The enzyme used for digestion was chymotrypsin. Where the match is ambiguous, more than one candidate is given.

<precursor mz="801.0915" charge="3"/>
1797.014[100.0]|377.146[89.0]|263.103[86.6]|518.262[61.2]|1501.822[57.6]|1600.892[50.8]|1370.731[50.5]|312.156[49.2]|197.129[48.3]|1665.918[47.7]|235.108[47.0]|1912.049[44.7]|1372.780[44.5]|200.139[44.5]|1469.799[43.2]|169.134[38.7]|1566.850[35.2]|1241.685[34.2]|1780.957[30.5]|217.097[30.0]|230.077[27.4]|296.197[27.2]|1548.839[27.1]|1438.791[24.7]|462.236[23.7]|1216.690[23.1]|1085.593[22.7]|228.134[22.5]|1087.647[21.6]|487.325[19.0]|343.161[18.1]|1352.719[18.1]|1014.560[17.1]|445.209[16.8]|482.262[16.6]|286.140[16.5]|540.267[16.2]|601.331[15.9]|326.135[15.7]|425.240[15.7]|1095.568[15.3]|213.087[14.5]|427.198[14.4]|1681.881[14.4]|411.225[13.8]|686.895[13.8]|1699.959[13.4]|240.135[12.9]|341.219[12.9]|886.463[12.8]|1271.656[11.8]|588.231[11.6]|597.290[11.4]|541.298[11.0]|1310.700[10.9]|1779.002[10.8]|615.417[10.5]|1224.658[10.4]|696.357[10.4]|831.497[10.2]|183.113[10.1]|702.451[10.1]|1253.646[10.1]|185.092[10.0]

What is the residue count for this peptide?
It contains 21 residues.

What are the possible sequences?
{"FDNIDPVVEGVEKQESKKQVL": "99%"}

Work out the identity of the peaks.
487.325	y4
615.417	y5
702.451	y6
831.497	y7
1087.647	y9
1216.690	y10
1372.780	y12
686.895	y12^2+
1501.822	y13
1600.892	y14
1699.959	y15
1797.014	y16
1912.049	y17
263.103	b2
377.146	b3
341.219	y3-H2O
1779.002	y16-H2O
588.231	b5-NH3
235.108	a2
286.140	int(VEG)
296.197	int(PVV)
312.156	int(DPV)
343.161	int(DNI)
411.225	int(DPVV)
425.240	int(IDPV)
482.262	int(PVVEG)

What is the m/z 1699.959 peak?
That peak, m/z 1699.959, is y15: the last 15 residues (VVEGVEKQESKKQVL), charge 1+.

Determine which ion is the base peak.
The identity of the m/z 1797.014 peak is y16: the last 16 residues (PVVEGVEKQESKKQVL), charge 1+.

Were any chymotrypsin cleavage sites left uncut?
1 missed, following F1.